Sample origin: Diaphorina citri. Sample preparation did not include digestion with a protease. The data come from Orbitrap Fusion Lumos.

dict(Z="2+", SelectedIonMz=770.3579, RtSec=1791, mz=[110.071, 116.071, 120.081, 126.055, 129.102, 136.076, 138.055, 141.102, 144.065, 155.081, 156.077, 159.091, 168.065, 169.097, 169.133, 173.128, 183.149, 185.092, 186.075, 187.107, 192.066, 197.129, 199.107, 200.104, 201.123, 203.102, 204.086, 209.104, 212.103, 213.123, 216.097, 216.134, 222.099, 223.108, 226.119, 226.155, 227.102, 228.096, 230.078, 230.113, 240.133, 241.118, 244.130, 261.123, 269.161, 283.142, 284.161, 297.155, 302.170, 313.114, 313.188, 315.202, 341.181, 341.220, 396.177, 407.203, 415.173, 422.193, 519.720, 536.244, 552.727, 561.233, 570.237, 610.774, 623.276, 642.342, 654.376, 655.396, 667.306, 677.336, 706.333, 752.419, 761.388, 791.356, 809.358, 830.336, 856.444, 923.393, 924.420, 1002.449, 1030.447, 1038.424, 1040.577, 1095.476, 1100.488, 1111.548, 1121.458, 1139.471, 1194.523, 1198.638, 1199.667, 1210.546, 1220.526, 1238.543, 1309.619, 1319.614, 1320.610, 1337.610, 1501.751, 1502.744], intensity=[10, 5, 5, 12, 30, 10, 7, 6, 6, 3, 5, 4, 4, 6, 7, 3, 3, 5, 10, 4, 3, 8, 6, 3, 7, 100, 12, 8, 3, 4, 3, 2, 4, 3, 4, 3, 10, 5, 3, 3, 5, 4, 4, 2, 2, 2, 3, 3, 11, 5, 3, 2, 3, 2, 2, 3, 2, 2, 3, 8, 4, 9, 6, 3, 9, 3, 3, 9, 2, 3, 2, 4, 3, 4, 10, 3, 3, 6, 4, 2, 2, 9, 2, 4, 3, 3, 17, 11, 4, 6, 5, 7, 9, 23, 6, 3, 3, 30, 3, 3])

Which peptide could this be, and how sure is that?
{"HAPTESWNDTVVPS": "99%"}

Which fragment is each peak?
203.102 y2; 1337.610 b12; 1238.543 b11; 1121.458 b10-H2O; 1139.471 b10; 302.170 y3; 809.358 b7; 110.071 imm. H; 1038.424 b9; 561.233 b10-H2O(2+); 623.276 b6; 1220.526 b11-H2O; 209.104 b2; 536.244 b5; 197.129 VP internal; 1210.546 a11; 169.133 VP-CO internal; 201.123 TV internal; 570.237 b10(2+); 1309.619 a12; 169.097 AP internal; 141.102 AP-CO internal; 199.107 PT internal; 923.393 b8; 185.092 y2-H2O; 159.091 imm. W; 519.720 b9(2+); 610.774 b11-H2O(2+); 173.128 TV-CO internal; 230.078 ND internal; 407.203 b4; 284.161 y3-H2O; 396.177 b7-H2O(2+)

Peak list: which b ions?
b2, b4, b5, b6, b7, b8, b9, b10, b11 and b12.

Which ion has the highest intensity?
mz=203.102; ion=y2; description=the last 2 residues (PS), charge 1+